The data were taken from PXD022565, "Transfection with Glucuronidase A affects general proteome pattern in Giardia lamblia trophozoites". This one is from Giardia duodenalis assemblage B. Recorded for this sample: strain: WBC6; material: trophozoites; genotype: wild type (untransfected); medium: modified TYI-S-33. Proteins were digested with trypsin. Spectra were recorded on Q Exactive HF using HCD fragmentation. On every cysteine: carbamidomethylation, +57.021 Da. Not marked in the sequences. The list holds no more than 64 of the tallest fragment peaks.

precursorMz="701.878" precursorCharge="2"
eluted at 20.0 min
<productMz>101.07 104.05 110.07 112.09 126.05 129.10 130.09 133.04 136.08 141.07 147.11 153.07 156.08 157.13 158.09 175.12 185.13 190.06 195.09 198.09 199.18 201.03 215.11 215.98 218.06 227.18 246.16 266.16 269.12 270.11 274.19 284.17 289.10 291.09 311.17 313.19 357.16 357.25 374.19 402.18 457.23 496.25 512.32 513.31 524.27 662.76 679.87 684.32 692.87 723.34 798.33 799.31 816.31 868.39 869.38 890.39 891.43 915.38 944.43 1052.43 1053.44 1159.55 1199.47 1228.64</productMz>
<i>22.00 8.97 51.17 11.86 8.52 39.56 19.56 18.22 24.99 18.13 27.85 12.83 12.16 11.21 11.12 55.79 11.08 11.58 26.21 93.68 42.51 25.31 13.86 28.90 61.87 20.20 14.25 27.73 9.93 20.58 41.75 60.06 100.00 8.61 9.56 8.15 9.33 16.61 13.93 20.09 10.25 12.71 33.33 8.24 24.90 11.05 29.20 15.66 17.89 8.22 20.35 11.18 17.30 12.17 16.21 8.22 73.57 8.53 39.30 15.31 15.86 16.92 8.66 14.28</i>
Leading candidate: LIERPAGTTTMGR
Match confidence: fairly high, 90%
Modifications: none | Chemical formula: C58H103N19O19S | Share of listed intensity explained: 24% | Bond coverage: 5 of 12 | Residues the ladder does not order: P5-A6, G7-G12
Marked peaks: imm. M 104.05, imm. R-NH3 112.09, y1-NH3 158.09, y1 175.12, a2 199.18, y2-NH3 215.11, b2 227.18, b4 512.32, y10++ 524.27, precursor-H2O++ 692.87, y7 723.34, y9 891.43, y11-NH3 1159.55, b12 1228.64